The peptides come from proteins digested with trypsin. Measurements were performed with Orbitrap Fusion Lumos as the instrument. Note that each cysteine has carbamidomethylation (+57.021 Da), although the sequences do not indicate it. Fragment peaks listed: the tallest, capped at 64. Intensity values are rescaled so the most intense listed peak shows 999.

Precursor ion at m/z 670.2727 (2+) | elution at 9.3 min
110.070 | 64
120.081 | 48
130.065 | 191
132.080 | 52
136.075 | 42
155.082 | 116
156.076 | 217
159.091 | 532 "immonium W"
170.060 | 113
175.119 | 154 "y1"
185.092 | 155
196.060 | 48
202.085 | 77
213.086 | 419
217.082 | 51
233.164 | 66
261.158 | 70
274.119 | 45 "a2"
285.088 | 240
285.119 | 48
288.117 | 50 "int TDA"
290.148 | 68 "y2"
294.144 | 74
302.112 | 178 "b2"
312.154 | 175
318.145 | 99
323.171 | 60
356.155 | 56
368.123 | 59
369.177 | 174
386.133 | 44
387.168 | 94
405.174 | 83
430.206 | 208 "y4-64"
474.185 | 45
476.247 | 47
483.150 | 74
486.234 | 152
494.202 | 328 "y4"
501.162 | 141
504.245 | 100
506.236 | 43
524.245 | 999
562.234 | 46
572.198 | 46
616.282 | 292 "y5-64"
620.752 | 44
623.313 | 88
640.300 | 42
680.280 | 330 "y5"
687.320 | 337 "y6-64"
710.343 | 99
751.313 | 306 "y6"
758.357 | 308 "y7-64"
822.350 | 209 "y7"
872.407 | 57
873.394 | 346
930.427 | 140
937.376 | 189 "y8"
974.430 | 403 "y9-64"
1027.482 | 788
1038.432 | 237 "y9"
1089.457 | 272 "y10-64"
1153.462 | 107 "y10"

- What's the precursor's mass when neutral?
  From (m/z − 1.00728) × 2 we get 1338.531 Da.

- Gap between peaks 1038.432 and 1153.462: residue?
  The peaks are 115.030 apart, matching aspartate (D) with residue mass 115.027.

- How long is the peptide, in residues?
  The peptide is 11 residues long.

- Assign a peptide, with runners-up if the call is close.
  WDTDAAWGM[Oxidation]DR (almost certain, 99%)

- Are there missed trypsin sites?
  There are none.

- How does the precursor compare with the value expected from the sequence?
  Calculated m/z: 670.2722; error: +0.7 ppm.

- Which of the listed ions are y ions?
  y1, y2, y4, y5, y6, y7, y8, y9 and y10.